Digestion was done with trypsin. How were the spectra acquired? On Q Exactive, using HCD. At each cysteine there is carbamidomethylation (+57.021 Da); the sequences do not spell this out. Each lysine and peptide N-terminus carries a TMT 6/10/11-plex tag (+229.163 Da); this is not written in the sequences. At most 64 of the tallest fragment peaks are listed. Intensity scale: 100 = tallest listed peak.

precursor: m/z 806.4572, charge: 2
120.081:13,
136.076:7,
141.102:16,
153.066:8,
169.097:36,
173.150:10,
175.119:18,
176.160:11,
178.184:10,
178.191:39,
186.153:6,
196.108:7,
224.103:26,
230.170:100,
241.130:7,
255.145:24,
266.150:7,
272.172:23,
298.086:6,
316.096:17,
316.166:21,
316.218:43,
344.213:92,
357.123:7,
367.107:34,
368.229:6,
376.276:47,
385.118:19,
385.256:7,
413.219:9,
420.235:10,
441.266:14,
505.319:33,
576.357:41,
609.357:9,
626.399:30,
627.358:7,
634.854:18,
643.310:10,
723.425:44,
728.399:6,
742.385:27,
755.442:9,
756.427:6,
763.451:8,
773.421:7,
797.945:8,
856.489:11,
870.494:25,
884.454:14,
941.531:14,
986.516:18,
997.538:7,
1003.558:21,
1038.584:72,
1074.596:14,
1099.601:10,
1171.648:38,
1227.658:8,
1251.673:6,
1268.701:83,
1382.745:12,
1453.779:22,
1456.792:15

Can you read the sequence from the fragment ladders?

Precursor record: m/z 806.4572 | charge 2+ | neutral mass 1610.900 Da.

The y series is read from the C-terminus and starts from water plus a proton (19.018):
y1 175.119: +156.101 = R
y2 272.172: +97.053 = P
y3 385.256: +113.084 = L/I
y5 626.399: +241.143 = a gap that could be L/I + Q
y6 755.442: +129.043 = E
y7 856.489: +101.047 = T
y8 1003.558: +147.069 = F
y9 1074.596: +71.038 = A
y10 1171.648: +97.052 = P
y11 1268.701: +97.053 = P
MH+ minus the last y ion: 343.21 = N with the terminal +229.16

b ladder, starting at 1.007 for a proton, read from the N-terminus:
b1 344.213: +343.206 = N with the terminal +229.16
b2 441.266: +97.053 = P
b4 609.357: +168.091 = a gap that could be A + P
b5 756.427: +147.070 = F
b7 986.516: +230.089 = a gap that could be E + T, or M + V
b8 1099.601: +113.085 = L/I
b9 1227.658: +128.057 = Q
Delta (MH+ - H2O - last b): 366.24 = a gap, left open

matched_peptide = NPPAFTELQLPR; calculated_mass = 1610.898 Da. Note that the steps do not separate L from I.

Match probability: 99%
Labelled peaks: 175.119: y1, 272.172: y2, 385.256: y3, 626.399: y5, 755.442: y6, 856.489: y7, 1003.558: y8, 1074.596: y9, 1171.648: y10, 1268.701: y11, 634.854: y11 2+, 344.213: b1, 441.266: b2, 609.357: b4, 756.427: b5, 986.516: b7, 1099.601: b8, 1227.658: b9, 255.145: y2-NH3, 368.229: y3-NH3, 420.235: y7-NH3 2+, 1251.673: y11-NH3, 316.218: a1, 797.945: precursor-NH3 2+, 266.150: int. PPA, 316.166: int. PAF, 413.219: int. PPAF, 643.310: int. PPAFTE, 120.081: F immonium, 230.170: whole tag